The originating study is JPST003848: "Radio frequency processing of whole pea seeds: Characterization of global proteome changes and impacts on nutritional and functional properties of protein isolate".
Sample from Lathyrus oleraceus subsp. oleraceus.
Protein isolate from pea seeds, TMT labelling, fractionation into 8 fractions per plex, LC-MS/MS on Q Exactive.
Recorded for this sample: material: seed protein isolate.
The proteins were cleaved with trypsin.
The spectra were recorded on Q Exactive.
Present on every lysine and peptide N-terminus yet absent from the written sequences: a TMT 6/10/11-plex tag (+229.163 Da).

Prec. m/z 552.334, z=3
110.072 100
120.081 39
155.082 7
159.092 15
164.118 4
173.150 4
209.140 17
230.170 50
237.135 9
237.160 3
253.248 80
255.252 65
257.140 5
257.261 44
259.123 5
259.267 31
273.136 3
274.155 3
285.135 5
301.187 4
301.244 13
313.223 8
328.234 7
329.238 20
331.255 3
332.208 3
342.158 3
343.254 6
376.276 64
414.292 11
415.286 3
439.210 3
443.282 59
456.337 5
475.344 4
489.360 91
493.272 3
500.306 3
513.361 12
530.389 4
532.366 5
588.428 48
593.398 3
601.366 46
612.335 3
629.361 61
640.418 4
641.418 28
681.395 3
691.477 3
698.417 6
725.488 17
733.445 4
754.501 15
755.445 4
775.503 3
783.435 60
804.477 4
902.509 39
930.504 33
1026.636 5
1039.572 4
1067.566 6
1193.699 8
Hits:
#1 VNWPGFHVLK, confident
PTMs: only the fixed ones; Molecular formula: C75[13C]8H125N17[15N]2O16; Calculated mass: 1653.9761 Da; Cleavages seen: 8 of 9; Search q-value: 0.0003; Protein match: Pectinesterase (KIW84_076417, A0A9D4VWF3); Location: 450-459; Precursor neutral mass: 1653.980 Da; Residues the ladder does not order: P4-G5
Peak labels: 376.28 = y1, 489.36 = y2, 588.43 = y3, 725.49 = y4, 1026.64 = y7, 329.24 = b1, 443.28 = b2, 629.36 = b3, 783.44 = b5, 930.50 = b6, 1067.57 = b7, 612.34 = b3-NH3, 301.24 = a1, 415.29 = a2, 601.37 = a3, 755.45 = a5, 902.51 = a6, 1039.57 = a7, 155.08 = internal PG, 209.14 = internal HV-CO, 237.14 = internal HV, 257.14 = internal FH-CO, 285.14 = internal FH, 342.16 = internal GFH, 439.21 = internal PGFH, 110.07 = imm H, 120.08 = imm F, 159.09 = imm W, 230.17 = tag ion
Another precursor seems to contribute: LAVQLVAGGSGVK (3+), giving 414.29 = b2, 475.34 = y2, 513.36 = b3, 532.37 = y3, 641.42 = b4, 733.45 = y6, 754.50 = b5, 804.48 = y7